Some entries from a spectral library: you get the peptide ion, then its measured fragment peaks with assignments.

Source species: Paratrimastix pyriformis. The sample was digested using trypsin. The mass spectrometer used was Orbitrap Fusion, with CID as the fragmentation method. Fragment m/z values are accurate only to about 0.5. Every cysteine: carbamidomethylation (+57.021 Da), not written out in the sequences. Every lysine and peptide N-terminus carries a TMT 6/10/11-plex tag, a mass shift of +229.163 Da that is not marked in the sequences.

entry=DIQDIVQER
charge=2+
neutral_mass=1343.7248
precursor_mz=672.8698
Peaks
230.3 51
248.3 16
269.1 15
273.2 36
287.3 20
304.2 16
345.3 195 b1
355.2 15
397.1 38
398.1 30
415.3 37 y3-17
430.3 40 a2
432.3 33 y3
458.2 95 b2
473.2 21
514.3 21 y4-17
531.3 51 y4
560.2 21
586.3 98 b3
603.3 19
604.4 17
627.2 19
629.4 21
644.3 939 y5
645.3 77 y5 isotope
646.6 24
649.8 16
651.8 40
655.2 30
657.3 18
659.3 22
660.6 20
664.1 277 p-18(2+)
665.5 16
700.4 38
701.4 999 b4
702.6 43
741.2 19
742.4 16
759.3 71 y6
814.4 223 b5
815.5 23 b5 isotope
821.3 16
853.5 16
855.4 21
869.5 21 y7-18
885.5 17
887.3 85 y7
888.2 16 y7 isotope
913.6 263 b6
1000.6 229 y8
1041.5 96 b7
1097.6 15
1115.8 75
1142.9 16
1153.6 14
1170.7 161 b8
1171.6 21 b8 isotope
1172.7 27
1186.7 70
1187.6 71
1188.7 107
1189.7 160
1190.8 120
//
Confidence in the match: confident

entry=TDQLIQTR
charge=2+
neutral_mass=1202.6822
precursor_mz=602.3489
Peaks
175.2 32 y1
230.2 88
259.2 64
276.2 26 y2
287.4 24
303.4 31 a1
326.3 23
327.2 29
331.3 74 b1
344.3 19
349.2 24
369.2 63
370.2 48
374.3 29
387.2 60 y3-17
400.7 22
404.2 69 y3
428.2 25 b2-18
445.2 20
446.2 999 b2
447.2 43 b2 isotope
476.1 20
500.2 19
506.5 20
515.3 29
517.3 78 y4
554.6 20
570.3 32
571.2 74
572.1 18
574.2 137 b3
575.1 23 b3 isotope
576.4 23
580.3 311
581.4 109
584.6 67
586.9 23
593.5 541 p-18(2+)
630.4 93 y5
659.4 55 a4
687.4 394 b4
688.5 27 b4 isotope
740.4 62 y6-18
741.4 90 y6-17
757.8 25
758.5 961 y6
760.2 23
772.4 34
800.4 462 b5
801.7 23
873.4 151 y7
900.7 23
928.6 230 b6
974.6 134
985.5 31
1011.5 45 b7-18
1028.6 41
1029.6 109 b7
1031.5 19
1045.6 324
1046.5 327
1047.6 90
1048.6 65
1049.6 133
//
Confidence in the match: confident

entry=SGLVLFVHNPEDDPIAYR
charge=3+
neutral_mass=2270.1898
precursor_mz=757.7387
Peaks
252.1 51
351.1 24
423.9 48
457.2 21
473.4 19
487.2 26 b3
528.0 53
533.0 22
538.3 19
542.0 383 b8(2+)
576.6 50
584.9 100
586.3 82 b4
587.4 33 b4 isotope
590.5 23
595.1 18
599.1 999 b9(2+)
600.6 28
619.3 531 y5
620.3 165 y5 isotope
647.5 25 b10(2+)
664.1 147 y11(2+)
699.4 143 b5
700.5 64 b5 isotope
703.5 37
712.0 40 b11(2+)
713.4 37 y12(2+)
734.4 121 y6
735.4 43 y6 isotope
736.5 26
737.5 25
746.4 35
748.9 23
769.7 109 b12(2+)
787.1 19
818.6 116 b13-17(2+) or a6
827.2 688 b13(2+)
828.6 21 b6-18
846.5 181 b6
847.5 135
849.3 42 y7
850.4 18 y7 isotope
917.5 20
924.9 26
932.6 23
945.6 321 b7
946.7 223 b7 isotope
967.8 37
978.3 20
1040.7 19
1049.5 29
1057.7 35
1058.8 28
1075.6 505 y9
1076.5 353 y9 isotope
1077.4 54
1078.1 25
1082.6 31 b8
1083.6 27
1189.6 127 y10
1190.8 142
1196.8 23 b9
1326.6 31 y11
1327.7 28 y11 isotope
//
Confidence in the match: confident

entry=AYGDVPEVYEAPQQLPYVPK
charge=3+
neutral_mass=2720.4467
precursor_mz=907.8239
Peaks
354.2 33
360.1 16
376.3 14
416.8 19
467.2 28
473.3 336 y2
474.2 77 y2 isotope
530.8 12
536.2 22
537.1 13
538.1 13
572.4 22 y3
636.2 14
650.1 143 y9(2+)
677.5 11
685.5 44 y10(2+)
712.6 28 b11(2+)
735.6 71
750.1 12
769.5 10
826.3 32
827.5 19
831.3 14
832.5 456 y5 or b6
833.6 226
846.5 15
855.4 21
889.2 76 b14(2+)
890.2 12
897.4 10
937.0 24
945.8 999
947.3 65
961.2 33
994.0 11
998.6 19
1031.9 46
1060.6 39 b8
1061.6 23 b8 isotope
1076.1 24
1125.6 363 b18(2+)
1127.2 11
1189.8 10
1223.7 19
1224.8 14
1298.8 22 y9
1299.8 17 y9 isotope
1352.7 34 b10
1353.7 36
1354.8 11
1423.8 125 b11
1424.7 109 b11 isotope
1426.1 23
1440.9 13
1777.9 12
1890.1 20
1891.1 44
1892.1 12
//
Confidence in the match: confident